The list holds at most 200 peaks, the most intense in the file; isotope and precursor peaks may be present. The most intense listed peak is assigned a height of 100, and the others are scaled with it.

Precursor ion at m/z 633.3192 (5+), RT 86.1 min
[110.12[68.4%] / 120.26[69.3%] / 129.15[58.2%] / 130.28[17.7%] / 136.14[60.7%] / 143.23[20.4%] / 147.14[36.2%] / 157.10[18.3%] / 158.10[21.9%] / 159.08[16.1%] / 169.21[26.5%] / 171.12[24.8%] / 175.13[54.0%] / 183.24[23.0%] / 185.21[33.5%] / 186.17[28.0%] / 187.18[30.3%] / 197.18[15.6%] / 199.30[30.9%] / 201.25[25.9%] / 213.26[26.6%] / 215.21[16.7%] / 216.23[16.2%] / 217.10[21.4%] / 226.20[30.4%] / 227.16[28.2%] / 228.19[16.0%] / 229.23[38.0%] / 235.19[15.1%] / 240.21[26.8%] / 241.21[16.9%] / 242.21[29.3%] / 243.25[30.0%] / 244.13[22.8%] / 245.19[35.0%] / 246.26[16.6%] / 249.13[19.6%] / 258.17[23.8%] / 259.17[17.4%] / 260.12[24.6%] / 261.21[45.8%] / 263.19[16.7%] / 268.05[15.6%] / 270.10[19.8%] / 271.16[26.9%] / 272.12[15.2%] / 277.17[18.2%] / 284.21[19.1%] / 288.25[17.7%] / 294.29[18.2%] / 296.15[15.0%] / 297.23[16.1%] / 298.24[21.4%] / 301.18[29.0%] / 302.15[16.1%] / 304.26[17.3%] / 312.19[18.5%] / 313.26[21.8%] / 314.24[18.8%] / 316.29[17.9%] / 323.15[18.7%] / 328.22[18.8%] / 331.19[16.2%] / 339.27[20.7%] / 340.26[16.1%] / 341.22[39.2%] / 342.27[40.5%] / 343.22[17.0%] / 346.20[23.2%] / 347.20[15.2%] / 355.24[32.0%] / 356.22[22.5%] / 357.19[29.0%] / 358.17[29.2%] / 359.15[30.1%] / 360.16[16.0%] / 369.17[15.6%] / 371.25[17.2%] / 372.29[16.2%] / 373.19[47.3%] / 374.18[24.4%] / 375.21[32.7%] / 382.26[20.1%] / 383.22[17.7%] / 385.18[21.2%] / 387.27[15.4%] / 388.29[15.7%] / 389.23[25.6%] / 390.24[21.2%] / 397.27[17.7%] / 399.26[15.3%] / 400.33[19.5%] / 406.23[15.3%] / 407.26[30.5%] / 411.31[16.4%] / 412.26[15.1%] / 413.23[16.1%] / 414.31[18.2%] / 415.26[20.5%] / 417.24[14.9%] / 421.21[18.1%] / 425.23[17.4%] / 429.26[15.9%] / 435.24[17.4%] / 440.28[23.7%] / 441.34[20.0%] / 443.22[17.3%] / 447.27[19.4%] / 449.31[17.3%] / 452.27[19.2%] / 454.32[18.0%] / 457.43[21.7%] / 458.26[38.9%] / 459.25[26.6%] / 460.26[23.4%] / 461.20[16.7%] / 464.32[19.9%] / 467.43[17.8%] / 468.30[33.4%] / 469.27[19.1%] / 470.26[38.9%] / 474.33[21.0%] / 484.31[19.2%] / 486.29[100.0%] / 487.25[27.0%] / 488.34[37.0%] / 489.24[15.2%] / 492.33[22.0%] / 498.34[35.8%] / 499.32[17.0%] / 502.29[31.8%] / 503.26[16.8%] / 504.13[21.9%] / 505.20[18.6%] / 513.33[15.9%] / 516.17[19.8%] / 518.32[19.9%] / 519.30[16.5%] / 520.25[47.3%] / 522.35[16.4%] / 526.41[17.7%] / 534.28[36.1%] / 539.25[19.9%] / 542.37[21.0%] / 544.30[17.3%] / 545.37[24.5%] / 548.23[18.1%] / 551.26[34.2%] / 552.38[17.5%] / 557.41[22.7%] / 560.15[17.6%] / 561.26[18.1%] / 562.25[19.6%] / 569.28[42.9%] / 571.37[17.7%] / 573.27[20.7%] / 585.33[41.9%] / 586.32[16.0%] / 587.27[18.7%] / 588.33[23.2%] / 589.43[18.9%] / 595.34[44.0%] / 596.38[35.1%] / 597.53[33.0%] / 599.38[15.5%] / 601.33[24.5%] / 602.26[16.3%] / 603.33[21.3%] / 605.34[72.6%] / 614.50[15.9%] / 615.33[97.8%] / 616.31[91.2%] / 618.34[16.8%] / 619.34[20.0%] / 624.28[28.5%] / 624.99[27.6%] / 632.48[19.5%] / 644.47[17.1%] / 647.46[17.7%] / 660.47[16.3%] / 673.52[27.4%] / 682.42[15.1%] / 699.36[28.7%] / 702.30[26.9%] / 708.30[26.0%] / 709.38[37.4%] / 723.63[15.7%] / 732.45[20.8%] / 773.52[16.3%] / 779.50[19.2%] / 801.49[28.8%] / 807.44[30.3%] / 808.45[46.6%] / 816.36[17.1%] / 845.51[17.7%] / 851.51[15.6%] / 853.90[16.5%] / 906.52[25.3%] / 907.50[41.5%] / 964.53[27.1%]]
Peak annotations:
mz,ion
110.12,imm H
129.15,y1-H2O
136.14,imm Y
147.14,y1
187.18,b3++
258.17,b2
261.21,y2
373.19,b3
375.21,y3
468.30,b4-H2O
470.26,y4-H2O
486.29,b4
487.25,b4 13C
488.34,y4
489.24,y4 13C
585.33,b5
603.33,y5
699.36,b6
702.30,y6
801.49,y7
964.53,y8
Peptide: KEDLVNAGNTNHYLFTPFHYVVDINNK - 99%
Mods: none
Formula: C144H212N38O43
Precursor error: +0.8 ppm
Intensity explained: 17%
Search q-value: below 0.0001
Source protein: Putative virion structural protein 2 (SPN3US_0048, G5DEE1)
Protein positions: 486-512
Protein's organism: Salmonella phage
Neutral mass: 3161.560 Da

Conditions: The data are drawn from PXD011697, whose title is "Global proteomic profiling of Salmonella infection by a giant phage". The biological source of the sample is Salmonella phage SPN3US. Digestion enzyme: trypsin. What were the spectra measured on? Orbitrap Fusion Lumos. Low-resolution MS/MS; allow 0.5 m/z on fragment masses.